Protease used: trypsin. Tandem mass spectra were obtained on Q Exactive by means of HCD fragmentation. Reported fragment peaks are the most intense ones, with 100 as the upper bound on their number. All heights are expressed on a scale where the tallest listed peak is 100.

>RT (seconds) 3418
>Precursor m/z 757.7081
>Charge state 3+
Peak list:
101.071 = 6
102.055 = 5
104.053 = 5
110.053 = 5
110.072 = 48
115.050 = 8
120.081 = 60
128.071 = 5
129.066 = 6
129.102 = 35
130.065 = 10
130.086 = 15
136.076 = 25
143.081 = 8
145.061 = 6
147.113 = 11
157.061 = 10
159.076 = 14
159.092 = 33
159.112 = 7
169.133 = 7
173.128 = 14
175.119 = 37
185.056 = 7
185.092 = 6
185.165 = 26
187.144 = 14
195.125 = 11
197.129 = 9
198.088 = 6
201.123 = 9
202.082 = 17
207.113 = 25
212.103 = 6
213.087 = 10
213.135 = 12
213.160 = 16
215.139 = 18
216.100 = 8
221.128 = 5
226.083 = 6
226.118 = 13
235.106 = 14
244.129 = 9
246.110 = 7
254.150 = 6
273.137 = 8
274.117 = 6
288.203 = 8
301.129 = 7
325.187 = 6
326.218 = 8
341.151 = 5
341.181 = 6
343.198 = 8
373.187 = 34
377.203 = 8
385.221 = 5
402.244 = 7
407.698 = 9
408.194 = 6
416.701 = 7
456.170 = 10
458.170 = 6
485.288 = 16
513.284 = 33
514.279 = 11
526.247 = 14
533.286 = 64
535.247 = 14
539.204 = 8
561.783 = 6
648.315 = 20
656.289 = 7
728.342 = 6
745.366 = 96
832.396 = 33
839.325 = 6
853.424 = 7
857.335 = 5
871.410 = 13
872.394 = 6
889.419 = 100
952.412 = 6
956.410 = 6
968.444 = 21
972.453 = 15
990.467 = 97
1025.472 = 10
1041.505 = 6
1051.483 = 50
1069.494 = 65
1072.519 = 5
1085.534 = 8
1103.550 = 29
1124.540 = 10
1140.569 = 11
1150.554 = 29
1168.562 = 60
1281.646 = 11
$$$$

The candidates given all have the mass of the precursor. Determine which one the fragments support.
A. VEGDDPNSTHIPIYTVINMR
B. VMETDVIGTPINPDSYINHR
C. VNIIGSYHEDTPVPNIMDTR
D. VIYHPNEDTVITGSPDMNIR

The answer is D. Matching the b and y ions to the spectrum gives 2 for A, 1 for B, 1 for C and 20 for D.

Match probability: 99%
Matched peaks: 102.055 [Imm-E], 104.053 [Imm-M], 110.072 [Imm-H], 136.076 [Imm-Y], 145.061 [int(GS)], 159.076 [int(TG)], 173.128 [int(TV-CO)], 175.119 [y(1)+], 185.092 [int(SP)], 185.165 [a(2)+], 187.144 [int(IT-CO)], 197.129 [int(IT-H2O)], 201.123 [int(TV)], 212.103 [int(PN)], 213.087 [int(PD)], 213.160 [b(2)+], 215.139 [int(IT)], 246.110 [int(TGS)], 288.203 [y(2)+], 301.129 [int(YH)], 373.187 [y(6)++], 385.221 [y(3)-NH3+], 402.244 [y(3)+], 407.698 [y(7)-H2O++], 416.701 [y(7)++], 456.170 [int(PNED)], 458.170 [int(PDMN)], 485.288 [a(4)+], 513.284 [b(4)+], 526.247 [b(9)-H2O++], 533.286 [y(4)+], 535.247 [b(9)++], 648.315 [y(5)+], 656.289 [int(PNEDTV)], 728.342 [y(6)-NH3+], 745.366 [y(6)+], 832.396 [y(7)+], 853.424 [b(7)+], 871.410 [y(8)-H2O+], 872.394 [y(8)-NH3+], 889.419 [y(8)+], 968.444 [b(8)+], 972.453 [y(9)-H2O+], 990.467 [y(9)+], 1041.505 [a(9)+], 1051.483 [b(9)-H2O+], 1069.494 [b(9)+], 1085.534 [y(10)-H2O+], 1103.550 [y(10)+], 1140.569 [a(10)+], 1150.554 [b(10)-H2O+], 1168.562 [b(10)+], 1281.646 [b(11)+]